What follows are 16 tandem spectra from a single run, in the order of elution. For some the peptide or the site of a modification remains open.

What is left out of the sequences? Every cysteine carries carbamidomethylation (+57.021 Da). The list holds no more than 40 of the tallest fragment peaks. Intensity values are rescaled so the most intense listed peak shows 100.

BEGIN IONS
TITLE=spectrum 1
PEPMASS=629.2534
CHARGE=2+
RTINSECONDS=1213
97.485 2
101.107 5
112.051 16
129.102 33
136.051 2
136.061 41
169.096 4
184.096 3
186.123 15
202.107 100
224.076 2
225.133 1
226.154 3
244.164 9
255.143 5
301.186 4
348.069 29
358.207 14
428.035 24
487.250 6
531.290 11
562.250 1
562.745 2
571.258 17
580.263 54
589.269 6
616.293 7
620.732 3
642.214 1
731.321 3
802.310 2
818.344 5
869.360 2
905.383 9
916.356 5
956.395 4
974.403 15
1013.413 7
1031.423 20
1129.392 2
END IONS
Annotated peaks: {"y2": 244.164, "y3": 301.186, "y4": 358.207, "y5": 487.250, "y6": 616.293, "y7": 731.321, "y8": 818.344, "y9": 905.383, "y11": 1129.392, "b2": 186.123, "b6": 642.214, "y1-18": 129.102, "y2-18": 226.154, "y10-98": 974.403, "y11-98": 1031.423, "b2-17": 169.096, "b3-98": 255.143, "b8-98": 802.310, "b10-98": 916.356, "b11-98": 1013.413, "a1": 101.107, "p-98(2+)": 580.263, "p-17(2+)": 620.732}
Call: KGS(ph)SSDEEGGPK, 95%

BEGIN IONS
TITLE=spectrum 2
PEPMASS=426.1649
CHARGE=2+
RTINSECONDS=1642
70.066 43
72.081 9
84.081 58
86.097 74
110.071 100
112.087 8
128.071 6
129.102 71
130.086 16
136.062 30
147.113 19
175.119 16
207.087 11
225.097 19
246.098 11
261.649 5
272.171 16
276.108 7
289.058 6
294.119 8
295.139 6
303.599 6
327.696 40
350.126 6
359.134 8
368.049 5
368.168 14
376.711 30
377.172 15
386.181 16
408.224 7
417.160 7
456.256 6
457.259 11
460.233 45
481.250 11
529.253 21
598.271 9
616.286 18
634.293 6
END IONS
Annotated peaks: {"y1": 175.119, "y4": 460.233, "b2": 225.097, "y5-98": 529.253, "y6-98": 616.286, "b2-18": 207.087, "b3-98": 294.119, "p-98(2+)": 377.172, "p-18(2+)": 417.160, "P immonium": 70.066, "H immonium": 110.071, "R-17 immonium": 112.087}
Call: HSS(ph)PMGR, 99%

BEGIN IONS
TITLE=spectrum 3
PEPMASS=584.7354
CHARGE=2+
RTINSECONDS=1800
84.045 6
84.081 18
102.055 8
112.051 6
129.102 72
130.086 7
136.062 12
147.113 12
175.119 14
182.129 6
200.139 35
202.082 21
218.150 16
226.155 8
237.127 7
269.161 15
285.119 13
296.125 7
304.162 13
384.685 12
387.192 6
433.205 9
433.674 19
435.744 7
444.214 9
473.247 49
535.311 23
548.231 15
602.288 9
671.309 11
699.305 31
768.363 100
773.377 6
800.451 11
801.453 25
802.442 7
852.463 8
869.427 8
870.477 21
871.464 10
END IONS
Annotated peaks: {"y1": 175.119, "y5": 473.247, "y5(2+)": 237.127, "y6": 602.288, "y8(2+)": 433.674, "b2": 202.082, "y7-98": 671.309, "y8-98": 768.363, "y8-98(2+)": 384.685, "b3-18": 285.119, "E-18 immonium": 84.045, "E immonium": 102.055}
Call: NSTPS(ph)EPGSGR, 99%

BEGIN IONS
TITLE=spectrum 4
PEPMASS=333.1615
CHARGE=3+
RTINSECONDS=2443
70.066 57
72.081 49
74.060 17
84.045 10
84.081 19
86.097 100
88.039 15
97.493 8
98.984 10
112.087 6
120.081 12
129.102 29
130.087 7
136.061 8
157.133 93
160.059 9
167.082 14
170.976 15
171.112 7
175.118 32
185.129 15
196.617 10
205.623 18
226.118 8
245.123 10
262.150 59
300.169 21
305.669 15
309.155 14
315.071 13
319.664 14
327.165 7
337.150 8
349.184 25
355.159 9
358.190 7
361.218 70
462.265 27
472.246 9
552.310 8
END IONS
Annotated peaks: {"y1": 175.118, "y2": 262.150, "y3": 361.218, "y4": 462.265, "b2": 185.129, "y2-17": 245.123, "y7-98(2+)": 358.190, "a2": 157.133, "P immonium": 70.066, "V immonium": 72.081, "T immonium": 74.060, "L/I immonium": 86.097, "R-17 immonium": 112.087}
Call: AISS(ph)PTVSR, 80%; alternatively AIS(ph)SPTVSR, 20%
The fragments leave the site open.

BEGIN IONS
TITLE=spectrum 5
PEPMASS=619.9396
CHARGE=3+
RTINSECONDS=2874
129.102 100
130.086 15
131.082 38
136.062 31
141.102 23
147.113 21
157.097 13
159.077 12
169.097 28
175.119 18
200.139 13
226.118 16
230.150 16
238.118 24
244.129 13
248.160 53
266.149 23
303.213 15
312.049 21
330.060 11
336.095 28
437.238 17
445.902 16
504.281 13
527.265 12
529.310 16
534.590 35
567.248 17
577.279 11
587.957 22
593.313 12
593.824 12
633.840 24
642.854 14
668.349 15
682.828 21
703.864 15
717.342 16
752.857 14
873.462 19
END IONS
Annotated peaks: {"y1": 147.113, "y2": 248.160, "y5": 577.279, "y8": 873.462, "y8(2+)": 437.238, "y12(2+)": 682.828, "y15(3+)": 567.248, "b2": 159.077, "y1-18": 129.102, "y1-17": 130.086, "y2-18": 230.150, "y12-98(2+)": 633.840, "y13-98(2+)": 717.342, "y14-98(2+)": 752.857, "b3-18": 238.118, "a2": 131.082, "int. PAS(ph)": 336.095}
Call: SAPAS(ph)PVQS(ph)PAKEAETK, 99%
Organism: Macaca mulatta

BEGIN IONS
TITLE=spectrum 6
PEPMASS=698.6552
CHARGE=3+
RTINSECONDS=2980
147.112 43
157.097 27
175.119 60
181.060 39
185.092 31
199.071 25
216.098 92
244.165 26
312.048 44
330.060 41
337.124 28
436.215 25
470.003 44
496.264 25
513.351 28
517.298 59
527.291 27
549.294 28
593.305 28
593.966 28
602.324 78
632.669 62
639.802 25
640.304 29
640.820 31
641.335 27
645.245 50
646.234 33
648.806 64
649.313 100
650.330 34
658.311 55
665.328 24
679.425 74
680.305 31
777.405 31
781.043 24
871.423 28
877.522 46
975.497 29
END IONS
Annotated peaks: {"y1": 147.112, "y4": 513.351, "y6": 777.405, "y8": 975.497, "b2": 216.098, "y6-98": 679.425, "y8-98": 877.522, "b2-17": 199.071}
Call: SQESGGTESAANPTPS(ph)PIRK, 90%

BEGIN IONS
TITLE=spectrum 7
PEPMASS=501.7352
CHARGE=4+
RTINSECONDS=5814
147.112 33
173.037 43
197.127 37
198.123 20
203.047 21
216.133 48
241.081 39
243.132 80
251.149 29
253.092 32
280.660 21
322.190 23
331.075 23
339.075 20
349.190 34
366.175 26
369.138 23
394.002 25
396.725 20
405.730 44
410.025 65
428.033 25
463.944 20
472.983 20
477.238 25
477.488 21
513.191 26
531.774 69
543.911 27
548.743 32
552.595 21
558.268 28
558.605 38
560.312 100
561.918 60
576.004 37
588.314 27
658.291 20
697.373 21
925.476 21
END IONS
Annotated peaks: {"y1": 147.112, "y5": 658.291, "b2": 216.133, "b9(2+)": 548.743, "b9(3+)": 366.175, "y5-98": 560.312, "y5-98(2+)": 280.660, "y6-98": 697.373, "y6-98(2+)": 349.190, "y7-98(2+)": 405.730, "y8-98": 925.476, "y9-98(2+)": 531.774, "y10-98(2+)": 588.314, "b2-18": 198.123, "p-98(4+)": 477.238, "int. EL": 243.132, "int. LH": 251.149, "int. HD": 253.092, "p-98(4+) iso1": 477.488}
Call: SKEEQELHDIHSTRS(ph)K, 50%; alternatively SKEEQELHDIHS(ph)TRSK, 30%; alternatively SKEEQELHDIHST(ph)RSK, 20%
The fragments leave the site open.

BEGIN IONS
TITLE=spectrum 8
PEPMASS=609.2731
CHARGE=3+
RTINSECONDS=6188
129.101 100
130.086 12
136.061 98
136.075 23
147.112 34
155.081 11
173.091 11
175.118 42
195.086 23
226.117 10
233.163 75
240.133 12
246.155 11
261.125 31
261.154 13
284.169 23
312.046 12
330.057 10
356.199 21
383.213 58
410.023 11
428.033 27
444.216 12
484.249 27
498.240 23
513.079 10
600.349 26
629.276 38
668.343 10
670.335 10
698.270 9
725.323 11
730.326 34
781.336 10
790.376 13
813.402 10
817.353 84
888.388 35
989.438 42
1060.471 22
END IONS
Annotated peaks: {"y1": 175.118, "y2": 246.155, "y3": 383.213, "y4": 498.240, "y5": 629.276, "y6": 730.326, "y7": 817.353, "y8": 888.388, "y9": 989.438, "y10": 1060.471, "b2": 195.086, "b6-98": 668.343, "int. AT-18": 155.081, "int. AT": 173.091, "Y immonium": 136.075}
Call: HGS(ph)KYLATASTMDHAR, 95%

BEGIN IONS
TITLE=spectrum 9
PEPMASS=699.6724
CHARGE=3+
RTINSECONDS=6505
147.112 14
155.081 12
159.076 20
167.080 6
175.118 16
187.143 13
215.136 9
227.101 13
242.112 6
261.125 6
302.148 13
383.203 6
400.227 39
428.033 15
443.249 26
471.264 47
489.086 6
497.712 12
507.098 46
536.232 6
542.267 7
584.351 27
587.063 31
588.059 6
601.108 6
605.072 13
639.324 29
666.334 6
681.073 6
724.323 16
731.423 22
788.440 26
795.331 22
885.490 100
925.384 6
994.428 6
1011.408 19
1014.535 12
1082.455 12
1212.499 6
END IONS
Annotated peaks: {"y1": 175.118, "y4": 400.227, "y5": 471.264, "y6": 584.351, "y7": 731.423, "y8": 788.440, "y9": 885.490, "y9(2+)": 443.249, "y10": 1014.535, "b6": 724.323, "b11": 1212.499, "y4-17": 383.203, "b9-18": 994.428, "b9-18(2+)": 497.712, "int. PG": 155.081, "int. SA": 159.076, "int. EP": 227.101, "int. PGF": 302.148}
Call: KTS(ph)LDVSNSAEPGFLAPGAR, 50%; alternatively KT(ph)SLDVSNSAEPGFLAPGAR, 35%; alternatively KTSLDVS(ph)NSAEPGFLAPGAR, 5%
The fragments leave the site open.

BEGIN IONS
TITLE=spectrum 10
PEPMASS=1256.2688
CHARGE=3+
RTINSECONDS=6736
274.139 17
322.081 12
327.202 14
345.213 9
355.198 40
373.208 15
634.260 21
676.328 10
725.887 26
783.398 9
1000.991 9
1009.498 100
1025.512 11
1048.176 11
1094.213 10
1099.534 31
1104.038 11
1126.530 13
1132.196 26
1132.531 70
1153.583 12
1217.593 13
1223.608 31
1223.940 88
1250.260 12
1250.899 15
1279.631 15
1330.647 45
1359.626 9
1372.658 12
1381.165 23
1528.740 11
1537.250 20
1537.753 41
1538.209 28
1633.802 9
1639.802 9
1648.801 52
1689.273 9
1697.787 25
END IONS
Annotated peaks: {"y6": 676.328, "y12(2+)": 725.887, "y13(2+)": 783.398, "y17(2+)": 1009.498, "y21(2+)": 1217.593, "y23(2+)": 1330.647, "y24(2+)": 1381.165, "y27(2+)": 1537.250, "y30(2+)": 1697.787, "b3": 274.139, "b4": 373.208, "y17-17(2+)": 1000.991, "y24-17(2+)": 1372.658, "y27-17(2+)": 1528.740, "y30-98(2+)": 1648.801, "y30-17(2+)": 1689.273, "b4-18": 355.198, "b31-98(2+)": 1639.802, "a4": 345.213, "p-98(3+)": 1223.608, "p-18(3+)": 1250.260, "int. PGS(ph)": 322.081, "int. KTP": 327.202, "int. PGS(ph)PSK": 634.260, "p-98(3+) iso1": 1223.940, "y27(2+) iso1": 1537.753}
Call: ATTVPGS(ph)PSKTPEEVSTPPEEDRLYLQTPTSSER, 90%

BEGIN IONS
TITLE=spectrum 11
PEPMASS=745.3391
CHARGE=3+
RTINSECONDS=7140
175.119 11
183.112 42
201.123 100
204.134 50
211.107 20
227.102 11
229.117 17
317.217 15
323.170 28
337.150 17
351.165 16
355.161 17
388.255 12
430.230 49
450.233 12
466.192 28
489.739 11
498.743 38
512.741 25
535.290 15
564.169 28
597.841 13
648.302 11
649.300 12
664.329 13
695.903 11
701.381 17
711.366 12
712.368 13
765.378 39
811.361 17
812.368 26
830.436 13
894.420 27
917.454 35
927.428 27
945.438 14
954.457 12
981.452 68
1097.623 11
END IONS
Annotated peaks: {"y2": 204.134, "y3": 317.217, "y4": 388.255, "y5": 535.290, "y6": 664.329, "y7": 765.378, "y8": 894.420, "y9": 981.452, "b2": 229.117, "y7-64": 701.381, "y9-64": 917.454, "y18-98(2+)": 954.457, "b2-18": 211.107, "b4-18": 355.161, "b7-18": 711.366, "b9-98": 945.438, "a2": 201.123}
Call: EVGSLKDM(ox)S(ph)PLSETEM(ox)ALGK, 80%; alternatively EVGS(ph)LKDM(ox)SPLSETEM(ox)ALGK, 15%
The fragments leave the site open.

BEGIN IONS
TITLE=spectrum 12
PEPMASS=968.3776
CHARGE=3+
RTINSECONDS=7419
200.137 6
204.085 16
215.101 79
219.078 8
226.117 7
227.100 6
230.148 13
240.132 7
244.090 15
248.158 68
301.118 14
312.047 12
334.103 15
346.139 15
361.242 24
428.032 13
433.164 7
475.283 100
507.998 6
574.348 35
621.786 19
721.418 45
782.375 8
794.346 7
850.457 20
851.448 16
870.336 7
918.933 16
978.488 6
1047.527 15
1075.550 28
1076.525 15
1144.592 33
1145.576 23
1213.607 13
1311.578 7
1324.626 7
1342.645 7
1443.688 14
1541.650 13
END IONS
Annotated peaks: {"y2": 248.158, "y3": 361.242, "y4": 475.283, "y5": 574.348, "y6": 721.418, "y7": 850.457, "y10(2+)": 621.786, "b2": 215.101, "b3": 346.139, "y2-18": 230.148, "y10-98": 1144.592, "y11-98": 1311.578, "int. MS": 219.078, "int. NE": 244.090, "int. MSD": 334.103}
Call: DVMSDETNNEETES(ph)PS(ph)QEFVNITK, 75%; alternatively DVMSDET(ph)NNEETESPS(ph)QEFVNITK, 5%; alternatively DVMSDETNNEET(ph)ESPS(ph)QEFVNITK, 5%
The fragments leave the site open.

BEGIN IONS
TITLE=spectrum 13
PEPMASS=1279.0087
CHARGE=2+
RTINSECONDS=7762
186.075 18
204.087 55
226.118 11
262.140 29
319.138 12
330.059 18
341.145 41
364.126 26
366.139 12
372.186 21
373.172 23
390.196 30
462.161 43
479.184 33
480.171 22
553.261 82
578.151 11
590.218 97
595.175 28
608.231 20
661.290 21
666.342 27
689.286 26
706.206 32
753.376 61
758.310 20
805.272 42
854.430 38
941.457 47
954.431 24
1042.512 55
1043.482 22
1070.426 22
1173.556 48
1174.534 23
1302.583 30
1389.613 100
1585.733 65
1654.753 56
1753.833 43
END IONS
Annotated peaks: {"y2": 262.140, "y3": 390.196, "y4": 553.261, "y5": 666.342, "y6": 753.376, "y7": 854.430, "y8": 941.457, "y9": 1042.512, "y10": 1173.556, "y11": 1302.583, "y12": 1389.613, "y14": 1585.733, "b5": 578.151, "b6": 706.206, "b7": 805.272, "y3-18": 372.186, "y3-17": 373.172, "y15-98": 1654.753, "y16-98": 1753.833, "b5-98": 480.171, "b6-98": 608.231, "b10-98": 1070.426, "int. PDQ": 341.145, "int. VS(ph)P": 364.126}
Call: (pyro)-QSS(ph)PDQVS(ph)PVSEMTSTSLYQDK, 80%; alternatively (pyro)-QS(ph)SPDQVS(ph)PVSEMTSTSLYQDK, 20%
The fragments leave the site open.

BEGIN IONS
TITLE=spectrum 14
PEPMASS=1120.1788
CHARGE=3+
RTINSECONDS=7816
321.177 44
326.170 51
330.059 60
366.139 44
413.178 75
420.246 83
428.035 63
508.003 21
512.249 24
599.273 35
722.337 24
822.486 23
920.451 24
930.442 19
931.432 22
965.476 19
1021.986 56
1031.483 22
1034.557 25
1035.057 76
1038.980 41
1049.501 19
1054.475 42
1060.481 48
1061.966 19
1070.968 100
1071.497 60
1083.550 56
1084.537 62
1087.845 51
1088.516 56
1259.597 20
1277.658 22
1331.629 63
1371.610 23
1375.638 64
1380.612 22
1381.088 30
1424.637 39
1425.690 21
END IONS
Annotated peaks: {"y3": 321.177, "y4": 420.246, "y9": 965.476, "y12": 1277.658, "y25(2+)": 1380.612, "b3": 413.178, "b4": 512.249, "b5": 599.273, "y25-98(2+)": 1331.629, "y25-18(2+)": 1371.610, "int. PEV": 326.170}
Call: WPEVSPEDTQSLSLSEES(ph)PSKETSLDVSSK, 40%; alternatively WPEVSPEDTQSLSLS(ph)EESPSKETSLDVSSK, 5%; alternatively WPEVSPEDTQSLS(ph)LSEESPSKETSLDVSSK, 5%
The fragments leave the site open.

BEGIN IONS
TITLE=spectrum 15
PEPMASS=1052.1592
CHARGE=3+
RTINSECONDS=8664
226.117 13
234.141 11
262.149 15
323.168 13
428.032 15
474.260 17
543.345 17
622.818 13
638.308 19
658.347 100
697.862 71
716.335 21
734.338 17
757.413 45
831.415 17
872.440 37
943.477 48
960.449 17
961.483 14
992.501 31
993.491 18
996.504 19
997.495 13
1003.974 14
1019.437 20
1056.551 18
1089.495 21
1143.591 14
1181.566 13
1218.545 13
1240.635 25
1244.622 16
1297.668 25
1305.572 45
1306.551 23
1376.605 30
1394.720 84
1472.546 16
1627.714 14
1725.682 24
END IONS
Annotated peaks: {"y2": 262.149, "y6": 658.347, "y7": 757.413, "y8": 872.440, "y9": 943.477, "y10": 1056.551, "y11": 1143.591, "y12": 1240.635, "y13": 1297.668, "y14": 1394.720, "y14(2+)": 697.862, "b7-17": 734.338, "b13-17": 1472.546}
Call: ENGHVTISES(ph)PEELGTPGPSLADVPGLESR, 50%; alternatively ENGHVT(ph)ISESPEELGTPGPSLADVPGLESR, 20%; alternatively ENGHVTIS(ph)ESPEELGTPGPSLADVPGLESR, 20%
The fragments leave the site open.

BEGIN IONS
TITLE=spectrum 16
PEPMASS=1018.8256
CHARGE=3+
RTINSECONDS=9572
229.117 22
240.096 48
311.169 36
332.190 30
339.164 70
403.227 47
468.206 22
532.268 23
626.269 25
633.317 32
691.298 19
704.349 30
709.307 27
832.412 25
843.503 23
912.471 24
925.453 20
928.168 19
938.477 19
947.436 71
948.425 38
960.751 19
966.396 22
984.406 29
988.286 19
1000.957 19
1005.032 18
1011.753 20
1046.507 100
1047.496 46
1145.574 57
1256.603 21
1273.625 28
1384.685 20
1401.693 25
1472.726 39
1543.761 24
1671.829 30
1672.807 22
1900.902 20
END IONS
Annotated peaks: {"y3": 332.190, "y4": 403.227, "y5": 532.268, "y6": 633.317, "y7": 704.349, "y8": 832.412, "y9": 947.436, "y10": 1046.507, "y11": 1145.574, "y12": 1273.625, "y13": 1401.693, "y14": 1472.726, "y15": 1543.761, "y17": 1671.829, "b2": 240.096, "b3": 339.164, "b4": 468.206, "b6": 626.269, "y12-17": 1256.603, "b7-18": 709.307, "a3": 311.169, "int. VE": 229.117}
Call: (pyro)-QQVEGTTQEAVSAAGAAAQQVVDQATEAGQK, 99%
Organism: Macaca mulatta

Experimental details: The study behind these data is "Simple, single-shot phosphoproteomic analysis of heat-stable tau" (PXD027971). Organisms in this study: Macaca mulatta and Rattus norvegicus. Sample conditions: material: dorsolateral prefrontal cortex; time: 28.6 years of age; age group: aged; extract: heat-stable fraction, TiO2 phosphopeptide enrichment. For digestion, trypsin was used. The instrument in this experiment was Q Exactive.